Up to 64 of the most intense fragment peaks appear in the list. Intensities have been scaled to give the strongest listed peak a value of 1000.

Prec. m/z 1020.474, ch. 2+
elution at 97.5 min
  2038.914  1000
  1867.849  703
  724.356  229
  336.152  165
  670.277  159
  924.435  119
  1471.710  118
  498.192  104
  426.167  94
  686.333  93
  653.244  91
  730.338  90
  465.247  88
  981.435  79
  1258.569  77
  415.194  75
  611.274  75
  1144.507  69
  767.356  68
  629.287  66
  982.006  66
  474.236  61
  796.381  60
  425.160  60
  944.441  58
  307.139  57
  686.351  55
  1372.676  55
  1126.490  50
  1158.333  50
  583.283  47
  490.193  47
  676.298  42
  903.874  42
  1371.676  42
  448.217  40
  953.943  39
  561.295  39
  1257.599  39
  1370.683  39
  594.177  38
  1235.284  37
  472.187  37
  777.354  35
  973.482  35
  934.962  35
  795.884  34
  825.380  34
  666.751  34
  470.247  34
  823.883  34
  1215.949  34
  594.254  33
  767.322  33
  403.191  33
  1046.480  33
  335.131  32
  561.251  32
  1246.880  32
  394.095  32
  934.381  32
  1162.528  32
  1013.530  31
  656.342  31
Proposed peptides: {"GPIQSM[+15.9949]FFGYLLYGNYPG": "highly likely, 90%"}
PTMs: oxidation on M6
Elemental formula: C98H134N20O26S
Monoisotopic mass: 2038.9499 Da
Cleavages seen: 8 of 17
Neutral mass: 2038.933 Da
Order taken from the database: G1-F7, Y13-N15, P17-G18
Matched peaks: 1867.849 [b16] | 336.152 [y3] | 670.277 [y6] | 924.435 [b8] | 498.192 [int. YGNY] | 653.244 [y6-NH3] | 465.247 [b5-H2O] | 981.435 [b9] | 1144.507 [b10] | 1372.676 [b12 M+2] | 1126.490 [b10-H2O] | 490.193 [y5-NH3] | 1371.676 [b12 M+1] | 448.217 [int. LYGN] | 1257.599 [b11] | 1370.683 [b12] | 777.354 [b7] | 335.131 [int. YGN]

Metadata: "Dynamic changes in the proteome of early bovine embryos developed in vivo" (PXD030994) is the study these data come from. Sample organism: Bos taurus. Sample details: strain: Holstein (donor dams); material: pooled embryos; setting: developed in vivo; time: 8-12 cell stage. Cleaved with trypsin. Run on timsTOF Pro.